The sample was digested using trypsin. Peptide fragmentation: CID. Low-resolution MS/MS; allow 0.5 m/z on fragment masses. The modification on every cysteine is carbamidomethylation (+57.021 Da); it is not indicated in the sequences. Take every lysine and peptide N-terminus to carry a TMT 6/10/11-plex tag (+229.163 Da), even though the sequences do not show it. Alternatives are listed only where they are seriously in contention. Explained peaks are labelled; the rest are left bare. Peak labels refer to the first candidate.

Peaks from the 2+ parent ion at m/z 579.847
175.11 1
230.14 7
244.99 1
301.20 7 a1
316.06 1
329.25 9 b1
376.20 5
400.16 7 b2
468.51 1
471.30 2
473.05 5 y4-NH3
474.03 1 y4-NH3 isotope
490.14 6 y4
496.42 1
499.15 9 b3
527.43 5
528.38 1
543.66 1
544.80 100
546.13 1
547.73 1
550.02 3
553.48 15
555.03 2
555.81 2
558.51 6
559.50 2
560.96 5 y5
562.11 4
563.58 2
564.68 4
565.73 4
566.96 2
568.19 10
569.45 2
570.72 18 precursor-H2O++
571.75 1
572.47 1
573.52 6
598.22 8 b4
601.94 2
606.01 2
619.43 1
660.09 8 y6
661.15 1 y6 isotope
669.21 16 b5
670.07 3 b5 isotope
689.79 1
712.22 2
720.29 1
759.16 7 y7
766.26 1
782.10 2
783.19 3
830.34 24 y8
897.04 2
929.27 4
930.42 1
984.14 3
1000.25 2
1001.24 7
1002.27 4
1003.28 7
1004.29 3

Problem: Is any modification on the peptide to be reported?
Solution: Negative.

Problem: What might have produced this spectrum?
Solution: VAVVAPMSR
Conf.: confident, 99%

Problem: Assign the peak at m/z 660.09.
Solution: The ion y6 gives the peak at m/z 660.09; it corresponds to the last 6 residues (VAPMSR), charge 1+.

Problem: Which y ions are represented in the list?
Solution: y4, y5, y6, y7 and y8.

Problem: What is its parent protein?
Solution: CRK SH3-binding GNRP (Rapgef1, Q3UHC1), residues 315 to 323.

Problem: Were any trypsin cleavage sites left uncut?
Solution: No missed cleavages.